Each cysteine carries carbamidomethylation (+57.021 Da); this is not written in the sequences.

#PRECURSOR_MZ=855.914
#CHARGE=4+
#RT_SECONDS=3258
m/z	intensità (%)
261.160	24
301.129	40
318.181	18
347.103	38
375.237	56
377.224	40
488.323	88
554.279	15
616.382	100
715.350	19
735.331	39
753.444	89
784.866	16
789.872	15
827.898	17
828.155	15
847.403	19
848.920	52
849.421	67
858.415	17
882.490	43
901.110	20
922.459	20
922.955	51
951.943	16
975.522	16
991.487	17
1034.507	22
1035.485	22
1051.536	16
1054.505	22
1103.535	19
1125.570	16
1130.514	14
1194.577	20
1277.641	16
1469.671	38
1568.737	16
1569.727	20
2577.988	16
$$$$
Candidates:
- LFGCELKADKDYHFKVDNDENEHQLSLR	0.99
Modified residues: only the fixed ones
Formula: C149H226N42O49S
Calculated mass: 3419.6205 Da
Explained intensity: 76%
Source protein: Nucleophosmin (NPM1, P06748)
Position in protein: 18-45
Measured neutral mass: 3419.627 Da
Ion assignments: [(261.160, "b2"), (301.129, "int YH"), (318.181, "b3"), (347.103, "int GCE"), (375.237, "y3"), (377.224, "y6++"), (488.323, "y4"), (554.279, "y9-H2O++"), (616.382, "y5"), (715.350, "y17+++"), (735.331, "y12++"), (753.444, "y6"), (784.866, "y13++"), (848.920, "y14++"), (849.421, "y14++ isotope"), (858.415, "y21+++"), (882.490, "y7"), (901.110, "y22+++"), (922.459, "y15++"), (1034.507, "b9"), (1125.570, "y9"), (1277.641, "b11"), (1469.671, "y12"), (1568.737, "y13"), (1569.727, "y13 isotope")]

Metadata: The sample was taken from Homo sapiens. Sample details: material: cultured colon cancer cells; method: Q Exactive LC-MS/MS. Method used for fragmentation: HCD.